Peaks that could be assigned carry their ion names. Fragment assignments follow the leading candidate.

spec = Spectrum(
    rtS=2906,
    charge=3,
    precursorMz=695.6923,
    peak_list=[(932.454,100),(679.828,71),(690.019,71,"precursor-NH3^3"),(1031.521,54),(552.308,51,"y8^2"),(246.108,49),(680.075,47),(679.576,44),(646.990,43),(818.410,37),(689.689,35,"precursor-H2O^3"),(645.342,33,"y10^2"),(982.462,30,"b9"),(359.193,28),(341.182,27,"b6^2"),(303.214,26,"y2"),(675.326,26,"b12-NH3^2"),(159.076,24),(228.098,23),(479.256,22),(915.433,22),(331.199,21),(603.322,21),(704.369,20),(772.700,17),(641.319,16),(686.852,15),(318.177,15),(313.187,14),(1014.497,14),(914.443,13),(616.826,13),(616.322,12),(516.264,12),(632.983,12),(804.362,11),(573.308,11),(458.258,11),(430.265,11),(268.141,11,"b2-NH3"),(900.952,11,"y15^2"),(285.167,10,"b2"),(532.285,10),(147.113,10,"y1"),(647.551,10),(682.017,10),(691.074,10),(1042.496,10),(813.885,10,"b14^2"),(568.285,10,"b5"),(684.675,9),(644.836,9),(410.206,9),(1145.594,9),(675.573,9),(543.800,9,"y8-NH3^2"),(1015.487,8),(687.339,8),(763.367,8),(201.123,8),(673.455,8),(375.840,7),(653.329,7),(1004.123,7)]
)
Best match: QRPADIDADVREMERRK
Estimated probability: 99%
Mods: none; Calculated mass: 2084.0545 Da; Matched intensity: 27%; Bonds covered: 8 of 16; Protein: Protein hu-li tai shao isoform X1 (LOC113496708, A0A7E5VTZ6); Residues: 26-42; Observed mass: 2084.055 Da; Residues whose order the peaks leave open: Q1-R2, P3-D5, A8-D9, V10-E14

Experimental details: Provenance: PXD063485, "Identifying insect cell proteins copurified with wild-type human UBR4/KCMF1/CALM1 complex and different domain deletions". Sample source (organism): Trichoplusia ni. Recorded for this sample: strain: High Five cells; material: purified recombinant human UBR4/KCMF1/CALM1 complex with copurified insect proteins; extract: HisTrap affinity and size-exclusion purification. Proteolysis: trypsin. Acquisition details: instrument Orbitrap Exploris 480, fragmentation HCD.